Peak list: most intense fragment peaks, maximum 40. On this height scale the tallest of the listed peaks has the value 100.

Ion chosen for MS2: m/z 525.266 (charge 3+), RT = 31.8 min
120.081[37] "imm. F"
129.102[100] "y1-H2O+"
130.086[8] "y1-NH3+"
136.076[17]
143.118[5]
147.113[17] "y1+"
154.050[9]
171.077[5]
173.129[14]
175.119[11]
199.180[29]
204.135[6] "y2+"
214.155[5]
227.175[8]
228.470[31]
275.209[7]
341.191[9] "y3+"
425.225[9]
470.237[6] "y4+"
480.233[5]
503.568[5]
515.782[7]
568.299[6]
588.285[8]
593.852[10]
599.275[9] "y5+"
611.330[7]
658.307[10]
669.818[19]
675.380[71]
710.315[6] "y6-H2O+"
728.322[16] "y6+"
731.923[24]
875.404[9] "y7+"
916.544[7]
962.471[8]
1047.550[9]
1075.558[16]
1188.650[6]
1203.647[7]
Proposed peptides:
#1 IKQLDTFEEEHGK 0.99
Formula: C69H108N18O24 | Monoisotopic mass: 1572.7784 Da | Matched intensity: 37% | Cleavages seen: 7 of 12 | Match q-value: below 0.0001 | Protein: Nesprin-2 (SYNE2, Q8WXH0) | Order not fixed by the main ion series: I1-T6

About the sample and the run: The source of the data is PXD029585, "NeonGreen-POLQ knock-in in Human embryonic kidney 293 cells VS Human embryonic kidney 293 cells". Material from Homo sapiens was analysed. The sample: strain: HEK-293T; material: nuclear extract; extract: mNeonGreen-Trap immunoprecipitation. Digestion: trypsin. For these measurements the instrument was Orbitrap Exploris 480 and fragmentation was done by HCD.